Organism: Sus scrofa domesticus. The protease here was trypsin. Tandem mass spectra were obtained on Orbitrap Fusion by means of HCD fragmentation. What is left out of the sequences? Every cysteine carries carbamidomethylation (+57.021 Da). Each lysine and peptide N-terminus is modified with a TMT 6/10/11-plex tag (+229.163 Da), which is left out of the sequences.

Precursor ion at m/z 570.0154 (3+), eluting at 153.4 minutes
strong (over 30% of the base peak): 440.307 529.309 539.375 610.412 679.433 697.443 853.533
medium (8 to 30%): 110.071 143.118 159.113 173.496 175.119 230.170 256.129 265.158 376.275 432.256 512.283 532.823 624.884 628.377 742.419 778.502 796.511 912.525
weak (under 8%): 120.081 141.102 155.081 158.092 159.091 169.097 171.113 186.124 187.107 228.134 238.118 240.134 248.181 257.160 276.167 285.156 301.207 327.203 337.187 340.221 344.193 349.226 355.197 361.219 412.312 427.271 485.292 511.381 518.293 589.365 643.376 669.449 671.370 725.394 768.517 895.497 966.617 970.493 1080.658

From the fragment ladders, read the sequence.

With m/z 570.0154 and charge 3+, the precursor has a neutral mass of 1707.024 Da.

Reading from the C-terminal end, the y series starts at water plus a proton (19.018):
y1 175.119: +156.101 = R
y3 361.219: +186.100 = a mass that would fit S + V
y4 432.256: +71.037 = A
y5 529.309: +97.053 = P
y6 628.377: +99.068 = V
y7 742.419: +114.042 = N
y9 912.525: +170.106 = a mass that would fit A + V, or G + L/I
From the end of the y ladder to the whole peptide (MH+): 795.51 = a gap of unknown composition

b ions: N-terminus first, starting mass one proton (1.007):
b2 440.307: +439.300 = a mass that would fit L/I + P, after taking off the terminal +229.16
b3 539.375: +99.068 = V
b4 610.412: +71.037 = A
b5 697.443: +87.031 = S
b6 796.511: +99.068 = V
b7 853.533: +57.022 = G
b8 966.617: +113.084 = L/I
b9 1080.658: +114.041 = N

Together the steps give [439.300 Da]VASVGLNVPA[186.100 Da]R, with each open stretch written as its mass. L = Leu or Ile.

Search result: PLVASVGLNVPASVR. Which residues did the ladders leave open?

Gap 439.300 -> (+229.16)-PL (439.300)
Gap 186.100 -> SV (186.100)
Total: 1707.025 Da calculated, 1707.024 Da from the precursor.

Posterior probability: 0.99
Interpreted peaks: 141.102 -> PA-CO internal, 143.118 -> VA-CO internal, 158.092 -> y1-NH3, 159.113 -> SV-CO internal, 169.097 -> PA internal, 171.113 -> VA internal, 175.119 -> y1, 187.107 -> SV internal, 228.134 -> LN internal, 230.170 -> tag ion, 238.118 -> PAS-H2O internal, 256.129 -> PAS internal, 257.160 -> y2-NH3, 265.158 -> y5(2+), 285.156 -> GLN internal, 327.203 -> LNV internal, 344.193 -> y3-NH3, 355.197 -> VPAS internal, 361.219 -> y3, 412.312 -> a2, 432.256 -> y4, 440.307 -> b2, 511.381 -> a3, 512.283 -> y5-NH3, 529.309 -> y5, 539.375 -> b3, 610.412 -> b4, 628.377 -> y6, 669.449 -> a5, 679.433 -> b5-H2O, 697.443 -> b5, 725.394 -> y7-NH3, 742.419 -> y7, 768.517 -> a6, 778.502 -> b6-H2O, 796.511 -> b6, 853.533 -> b7, 895.497 -> y9-NH3, 912.525 -> y9, 966.617 -> b8, 1080.658 -> b9